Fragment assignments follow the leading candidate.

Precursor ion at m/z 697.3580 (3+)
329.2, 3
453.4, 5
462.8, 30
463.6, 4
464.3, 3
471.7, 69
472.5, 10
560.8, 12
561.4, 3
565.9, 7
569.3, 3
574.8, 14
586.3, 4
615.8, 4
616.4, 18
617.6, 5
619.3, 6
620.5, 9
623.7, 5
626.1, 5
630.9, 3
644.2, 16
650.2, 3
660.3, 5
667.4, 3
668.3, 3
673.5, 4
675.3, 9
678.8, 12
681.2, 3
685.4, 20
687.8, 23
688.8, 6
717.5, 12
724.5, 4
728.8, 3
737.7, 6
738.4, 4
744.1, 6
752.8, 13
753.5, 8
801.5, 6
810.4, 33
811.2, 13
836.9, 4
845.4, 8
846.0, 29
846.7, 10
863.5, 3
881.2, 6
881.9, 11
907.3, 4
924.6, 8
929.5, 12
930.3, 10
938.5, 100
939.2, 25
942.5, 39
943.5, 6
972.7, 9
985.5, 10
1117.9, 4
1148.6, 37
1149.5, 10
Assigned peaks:
- 616.4: y5
- 717.5: y6
- 942.5: y8
- 471.7: y8^2+
- 675.3: y11^2+
- 752.8: y13^2+
- 810.4: y14^2+
- 846.0: y15^2+
- 881.9: y16^2+
- 938.5: y17^2+
- 329.2: b3
- 586.3: b6
- 685.4: b7
- 985.5: b10
- 1148.6: b11
- 574.8: b11^2+
- 687.8: b13^2+
- 972.7: b18^2+
- 924.6: y8-18
- 801.5: y14-18^2+
- 453.4: b5-18
- 569.3: b6-17
- 667.4: b7-18
- 943.5: y8 isotope
- 1149.5: b11 isotope
Candidates:
* TLNAADVGDKYPQTPMQIK	almost certain
Precursor neutral mass: 2089.052 Da

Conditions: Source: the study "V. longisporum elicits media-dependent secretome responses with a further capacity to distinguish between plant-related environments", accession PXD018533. Species: Verticillium longisporum. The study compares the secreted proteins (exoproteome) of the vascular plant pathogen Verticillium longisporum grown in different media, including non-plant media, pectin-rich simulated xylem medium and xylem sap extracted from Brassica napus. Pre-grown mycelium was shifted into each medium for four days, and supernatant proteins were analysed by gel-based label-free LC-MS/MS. Sample details: strain: Vl43; material: culture supernatant (exoproteome); medium: simulated xylem medium; time: 4 days in test medium after 4 days pre-culture. Protease for the digest: trypsin. Instrument and fragmentation method: LTQ Orbitrap Velos, CID. Fragment masses are of low resolution, good to about 0.5 m/z.